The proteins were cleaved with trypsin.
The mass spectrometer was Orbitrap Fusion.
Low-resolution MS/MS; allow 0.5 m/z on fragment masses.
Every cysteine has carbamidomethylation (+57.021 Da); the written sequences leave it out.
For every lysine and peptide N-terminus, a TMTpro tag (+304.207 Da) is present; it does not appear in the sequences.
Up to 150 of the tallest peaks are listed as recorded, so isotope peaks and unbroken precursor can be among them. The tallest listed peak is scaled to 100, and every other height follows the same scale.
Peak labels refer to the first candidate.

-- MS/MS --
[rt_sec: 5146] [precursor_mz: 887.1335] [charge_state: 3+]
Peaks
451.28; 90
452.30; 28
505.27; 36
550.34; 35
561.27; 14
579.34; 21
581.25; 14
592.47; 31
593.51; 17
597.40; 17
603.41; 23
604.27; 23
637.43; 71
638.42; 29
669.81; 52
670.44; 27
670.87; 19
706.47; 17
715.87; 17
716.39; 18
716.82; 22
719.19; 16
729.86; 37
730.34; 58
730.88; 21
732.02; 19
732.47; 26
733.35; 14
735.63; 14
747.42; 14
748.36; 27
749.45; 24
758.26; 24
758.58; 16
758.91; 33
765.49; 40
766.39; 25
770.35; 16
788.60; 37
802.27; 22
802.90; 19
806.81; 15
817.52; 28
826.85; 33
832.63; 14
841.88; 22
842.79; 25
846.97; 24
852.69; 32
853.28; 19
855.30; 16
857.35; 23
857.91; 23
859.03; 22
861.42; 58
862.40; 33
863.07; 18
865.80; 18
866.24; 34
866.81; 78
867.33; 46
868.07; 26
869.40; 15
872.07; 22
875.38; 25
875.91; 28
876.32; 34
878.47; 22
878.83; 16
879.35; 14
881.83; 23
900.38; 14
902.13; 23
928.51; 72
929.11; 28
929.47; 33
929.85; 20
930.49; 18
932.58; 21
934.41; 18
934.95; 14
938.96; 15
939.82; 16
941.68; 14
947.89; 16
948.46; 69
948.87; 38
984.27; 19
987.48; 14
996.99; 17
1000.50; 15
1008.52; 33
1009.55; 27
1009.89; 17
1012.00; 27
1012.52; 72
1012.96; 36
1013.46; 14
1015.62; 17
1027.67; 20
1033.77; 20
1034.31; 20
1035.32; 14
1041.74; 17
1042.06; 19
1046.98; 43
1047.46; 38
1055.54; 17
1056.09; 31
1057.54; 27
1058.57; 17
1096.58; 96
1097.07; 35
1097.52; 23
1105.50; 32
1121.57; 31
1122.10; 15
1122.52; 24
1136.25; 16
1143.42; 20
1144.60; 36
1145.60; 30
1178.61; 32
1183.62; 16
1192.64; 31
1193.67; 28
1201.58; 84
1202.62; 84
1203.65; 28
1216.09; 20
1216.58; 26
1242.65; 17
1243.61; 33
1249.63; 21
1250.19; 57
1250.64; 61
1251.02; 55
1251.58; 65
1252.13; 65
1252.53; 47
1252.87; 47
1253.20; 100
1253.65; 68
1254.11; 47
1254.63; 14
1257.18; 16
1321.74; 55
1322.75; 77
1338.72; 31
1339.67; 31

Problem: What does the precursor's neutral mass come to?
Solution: Taking the proton mass 1.00728 off the m/z and then multiplying by 3 gives 2658.379 Da.

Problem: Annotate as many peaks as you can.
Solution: {"451.28": "y1", "550.34": "y2", "637.43": "y3", "765.49": "y4", "928.51": "y5", "1057.54": "y6", "1144.60": "y7", "1201.58": "y8", "1338.72": "y9", "669.81": "y9 2+", "603.41": "b3", "732.47": "b4", "861.42": "b5", "1008.52": "b6", "1121.57": "b7", "1192.64": "b8", "1321.74": "b9", "730.34": "b10 2+", "758.58": "b11 2+", "948.46": "b14 2+", "1012.00": "b15 2+", "1055.54": "b16 2+", "1105.50": "b17 2+", "747.42": "y4-H2O", "1183.62": "y8-H2O", "452.30": "y1 iso1", "638.42": "y3 iso1", "733.35": "b4 iso1", "766.39": "y4 iso1", "862.40": "b5 iso1", "1009.55": "b6 iso1", "1058.57": "y6 iso1", "1145.60": "y7 iso1", "1193.67": "b8 iso1", "1339.67": "y9 iso1"}

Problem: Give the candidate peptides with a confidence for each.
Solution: AQVEEFLAEHGSEYQSVK
P(correct): 0.99

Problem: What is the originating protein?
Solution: Procollagen-lysine,2-oxoglutarate 5-dioxygenase 1 (EGK_00241, G7MGW2), residues 486 to 503; the same sequence is also encoded elsewhere (other genes: 1).